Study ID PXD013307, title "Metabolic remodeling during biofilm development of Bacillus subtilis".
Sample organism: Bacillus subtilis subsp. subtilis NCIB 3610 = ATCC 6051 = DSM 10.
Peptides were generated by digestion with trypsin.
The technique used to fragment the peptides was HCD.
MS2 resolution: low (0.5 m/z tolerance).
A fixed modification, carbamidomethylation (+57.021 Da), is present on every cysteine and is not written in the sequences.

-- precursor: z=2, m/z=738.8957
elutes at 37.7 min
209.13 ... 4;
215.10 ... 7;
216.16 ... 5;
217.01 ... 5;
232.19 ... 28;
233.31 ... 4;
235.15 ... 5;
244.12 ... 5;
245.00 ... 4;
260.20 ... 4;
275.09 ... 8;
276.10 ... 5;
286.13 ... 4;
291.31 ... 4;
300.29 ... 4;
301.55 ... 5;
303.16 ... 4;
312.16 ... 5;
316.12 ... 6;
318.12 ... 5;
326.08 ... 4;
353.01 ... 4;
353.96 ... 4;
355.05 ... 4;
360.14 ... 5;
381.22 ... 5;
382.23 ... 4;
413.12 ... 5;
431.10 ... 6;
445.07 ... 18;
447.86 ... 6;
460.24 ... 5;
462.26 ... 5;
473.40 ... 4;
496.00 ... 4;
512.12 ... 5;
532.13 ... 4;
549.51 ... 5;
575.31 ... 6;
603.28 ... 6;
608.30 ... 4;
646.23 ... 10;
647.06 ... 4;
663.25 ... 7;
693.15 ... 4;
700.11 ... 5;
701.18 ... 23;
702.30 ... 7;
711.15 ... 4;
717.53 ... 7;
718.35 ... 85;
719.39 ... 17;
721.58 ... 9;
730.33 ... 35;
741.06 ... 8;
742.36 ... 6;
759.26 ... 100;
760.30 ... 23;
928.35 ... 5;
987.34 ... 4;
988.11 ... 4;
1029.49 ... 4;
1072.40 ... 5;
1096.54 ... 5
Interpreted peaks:
m/z 232.19: y2
m/z 759.26: y7
m/z 987.34: y9
m/z 603.28: b5
m/z 718.35: b6
m/z 928.35: b8
m/z 1029.49: b9
m/z 215.10: y2-NH3
m/z 431.10: y4-NH3
m/z 532.13: y5-NH3
m/z 742.36: y7-NH3
m/z 303.16: b2-NH3
m/z 360.14: b3-NH3
m/z 701.18: b6-NH3
m/z 462.26: a4
m/z 575.31: a5
m/z 702.30: b6-NH3 13C
m/z 719.39: b6 13C
m/z 760.30: y7 13C
Peptide: RYGIIDPLTSEGR
How sure: 99%
Molecular formula: C64H105N19O21; Error: +2.4 ppm; Share of listed intensity explained: 57%; Protein: UTP--glucose-1-phosphate uridylyltransferase (gtaB, Q05852); Protein positions: 169-181; Protein's organism: Bacillus subtilis; Observed mass: 1475.777 Da; Termini: one end was not made by the enzyme